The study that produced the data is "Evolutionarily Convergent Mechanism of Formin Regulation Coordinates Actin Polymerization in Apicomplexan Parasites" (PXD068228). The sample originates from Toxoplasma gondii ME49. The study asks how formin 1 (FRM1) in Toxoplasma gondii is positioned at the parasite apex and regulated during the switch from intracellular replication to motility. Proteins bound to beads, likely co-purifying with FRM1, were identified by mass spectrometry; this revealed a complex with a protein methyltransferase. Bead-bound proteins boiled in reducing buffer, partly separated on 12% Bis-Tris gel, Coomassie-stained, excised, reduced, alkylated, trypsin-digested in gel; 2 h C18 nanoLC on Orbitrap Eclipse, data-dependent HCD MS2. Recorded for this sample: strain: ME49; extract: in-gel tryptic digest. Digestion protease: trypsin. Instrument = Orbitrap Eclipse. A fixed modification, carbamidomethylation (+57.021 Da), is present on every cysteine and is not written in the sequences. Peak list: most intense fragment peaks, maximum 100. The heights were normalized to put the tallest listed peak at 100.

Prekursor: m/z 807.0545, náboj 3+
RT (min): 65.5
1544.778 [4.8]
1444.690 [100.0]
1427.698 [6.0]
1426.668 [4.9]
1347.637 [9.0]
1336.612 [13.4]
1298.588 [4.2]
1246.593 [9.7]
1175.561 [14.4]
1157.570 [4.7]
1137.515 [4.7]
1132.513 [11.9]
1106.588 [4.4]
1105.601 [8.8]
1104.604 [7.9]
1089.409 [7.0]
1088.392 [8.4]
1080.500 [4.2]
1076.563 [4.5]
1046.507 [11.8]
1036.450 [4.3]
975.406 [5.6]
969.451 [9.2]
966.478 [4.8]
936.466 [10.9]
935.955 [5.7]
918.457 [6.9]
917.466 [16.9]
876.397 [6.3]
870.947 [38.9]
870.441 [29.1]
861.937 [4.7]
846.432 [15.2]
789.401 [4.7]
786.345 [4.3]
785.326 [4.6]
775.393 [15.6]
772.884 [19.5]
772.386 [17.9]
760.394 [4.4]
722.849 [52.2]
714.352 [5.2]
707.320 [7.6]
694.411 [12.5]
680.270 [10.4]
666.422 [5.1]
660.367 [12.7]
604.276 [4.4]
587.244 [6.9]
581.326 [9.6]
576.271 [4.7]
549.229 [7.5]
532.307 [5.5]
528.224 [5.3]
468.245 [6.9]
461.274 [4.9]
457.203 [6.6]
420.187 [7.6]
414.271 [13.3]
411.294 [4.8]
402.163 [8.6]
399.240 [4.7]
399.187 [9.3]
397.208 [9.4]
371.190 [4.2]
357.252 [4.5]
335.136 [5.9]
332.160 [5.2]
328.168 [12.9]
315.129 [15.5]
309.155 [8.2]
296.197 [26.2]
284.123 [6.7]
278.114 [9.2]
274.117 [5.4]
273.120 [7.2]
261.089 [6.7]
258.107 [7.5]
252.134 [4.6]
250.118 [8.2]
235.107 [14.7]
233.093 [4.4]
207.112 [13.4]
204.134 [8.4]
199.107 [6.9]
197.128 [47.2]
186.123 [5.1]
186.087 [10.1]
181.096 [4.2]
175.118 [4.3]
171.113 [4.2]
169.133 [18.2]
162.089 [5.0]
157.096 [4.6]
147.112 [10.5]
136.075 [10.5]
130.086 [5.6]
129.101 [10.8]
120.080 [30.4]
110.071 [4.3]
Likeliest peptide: FSGQEMPVVPTAEEAADQAGKEK, very strong, 99%
Chemical formula: C103H163N27O38S
Monoisotopic mass: 2418.1373 Da
Error: +1.8 ppm
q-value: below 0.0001
Protein's organism: Toxoplasma gondii
Observed mass: 2418.142 Da
Residues the ladder does not order: F1-S2, G3-Q4, P7-V8, G20-E22
Annotation: y14 = 1444.690; y14++ = 722.849; PV internal = 197.128; y17++ 13C = 870.947; imm(F) = 120.080; y17++ = 870.441; PVV internal = 296.197; y15++ 13C = 772.884; PV-CO internal = 169.133; y15++ = 772.386; y9 = 917.466; y7 = 775.393; GQE internal = 315.129; y8 = 846.432; b2 = 235.107; y11 = 1175.561; a2 = 207.112; MPV internal = 328.168; y6 = 660.367; y10 = 1046.507; y1-H2O = 129.101; y1 = 147.112; b6 = 680.270; GQ internal = 186.087; y12 = 1246.593; PTAE internal = 399.187; y13 = 1347.637; SGQE internal = 402.163; b4 = 420.187; QE internal = 258.107; b5 = 549.229; SGQ internal = 273.120; PT internal = 199.107; EM internal = 261.089; b8 = 876.397; y18++ = 935.955; y1-NH3 = 130.086; y5 = 532.307; b3-H2O = 274.117; GK internal = 186.123; y14-H2O = 1426.668; y4 = 461.274; y17-NH3++ = 861.937; PT-H2O internal = 181.096; PT-CO internal = 171.113
Likely co-fragmented peptide: NYGFYYVDTTGEGK [z=2] - y2 = 204.134; b2 = 278.114; b3 = 335.136; y7 = 707.320; y9 = 969.451; y10 = 1132.513; y12 = 1336.612